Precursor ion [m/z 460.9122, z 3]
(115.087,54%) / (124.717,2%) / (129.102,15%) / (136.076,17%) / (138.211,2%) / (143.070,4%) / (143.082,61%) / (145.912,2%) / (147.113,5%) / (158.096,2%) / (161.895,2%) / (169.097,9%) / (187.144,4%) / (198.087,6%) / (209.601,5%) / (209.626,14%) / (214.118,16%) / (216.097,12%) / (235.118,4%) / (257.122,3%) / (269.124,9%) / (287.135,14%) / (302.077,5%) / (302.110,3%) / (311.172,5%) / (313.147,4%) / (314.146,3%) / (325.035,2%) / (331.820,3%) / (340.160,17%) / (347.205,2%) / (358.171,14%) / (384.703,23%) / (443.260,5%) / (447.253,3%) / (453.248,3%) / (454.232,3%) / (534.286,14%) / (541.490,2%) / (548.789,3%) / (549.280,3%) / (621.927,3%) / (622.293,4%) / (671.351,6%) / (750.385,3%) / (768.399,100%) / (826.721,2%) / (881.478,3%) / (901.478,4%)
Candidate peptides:
1) AAAANTIPHSTGAAK [99%]
Modifications: none | Formula: C58H97N19O20 | Theoretical neutral mass: 1379.7157 Da | Precursor mass error: -0.7 ppm | Bond coverage: 9 of 14 | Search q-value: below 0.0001 | Protein: Glyceraldehyde-3-phosphate dehydrogenase (BSQ49_03160, A0A3Q8CSH0) | Protein positions: 202-216 | Species: Liquorilactobacillus hordei | Observed mass: 1379.715 Da
Marked peaks:
- 147.113: y1
- 447.253: y5
- 534.286: y6
- 671.351: y7
- 768.399: y8
- 384.703: y8++
- 881.478: y9
- 548.789: y11++
- 143.082: b2
- 214.118: b3
- 129.102: y1-H2O
- 750.385: y8-H2O
- 115.087: a2
- 198.087: int(NT-H2O)
- 216.097: int(NT)
- 235.118: int(PH)
- 257.122: int(AAN)
- 269.124: int(ANT-H2O)
- 287.135: int(ANT)
- 358.171: int(AANT)

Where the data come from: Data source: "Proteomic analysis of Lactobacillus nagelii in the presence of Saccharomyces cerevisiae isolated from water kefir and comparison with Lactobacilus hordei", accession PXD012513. Proteolysis was carried out with trypsin. The mass spectrometer used was Q Exactive HF, with HCD as the fragmentation method.